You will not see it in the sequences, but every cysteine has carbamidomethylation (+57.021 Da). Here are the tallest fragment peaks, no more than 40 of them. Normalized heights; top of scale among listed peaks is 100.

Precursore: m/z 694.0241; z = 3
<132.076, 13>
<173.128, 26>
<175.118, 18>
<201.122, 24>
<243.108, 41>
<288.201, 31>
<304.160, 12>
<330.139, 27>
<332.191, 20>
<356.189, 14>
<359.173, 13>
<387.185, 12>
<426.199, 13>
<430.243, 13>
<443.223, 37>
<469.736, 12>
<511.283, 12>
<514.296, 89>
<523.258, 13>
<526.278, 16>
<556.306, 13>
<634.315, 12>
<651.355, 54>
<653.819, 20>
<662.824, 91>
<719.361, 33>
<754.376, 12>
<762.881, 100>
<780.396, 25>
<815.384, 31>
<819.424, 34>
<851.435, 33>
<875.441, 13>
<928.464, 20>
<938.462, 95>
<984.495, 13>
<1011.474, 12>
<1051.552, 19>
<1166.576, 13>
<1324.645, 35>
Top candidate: ISNQLSIGTDISAQ[Deamidated]HPELR
Confidence: 0.99
Alternatives: none
Elemental formula: C88H146N26O32
Calculated mass: 2079.0596 Da
Matched intensity: 84%
Bonds covered: 15 of 18
From protein: Secernin-2 (SCRN2, Q96FV2)
Protein positions: 191-209
Protein's organism: Homo sapiens
Residues the ladder does not order: I1-S2, N3-Q4, P16-E17
Assigned peaks:
y1+	175.12
y2+	288.20
y4+	514.30
y5+	651.36
y6+	780.40
y7+	851.44
y8+	938.46
y8++	469.74
y9+	1051.55
y9++	526.28
y10+	1166.58
y11++	634.32
y12+	1324.65
y12++	662.82
y13++	719.36
y14++	762.88
y15++	819.42
b2+	201.12
b4+	443.22
b5+	556.31
y12-H2O++	653.82
y14-NH3++	754.38
b4-NH3+	426.20
a2+	173.13
internal NQ	243.11
internal SNQ	330.14
internal NQL	356.19
internal IGTD	387.19

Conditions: The sample originates from Homo sapiens. How were the ions fragmented? By HCD.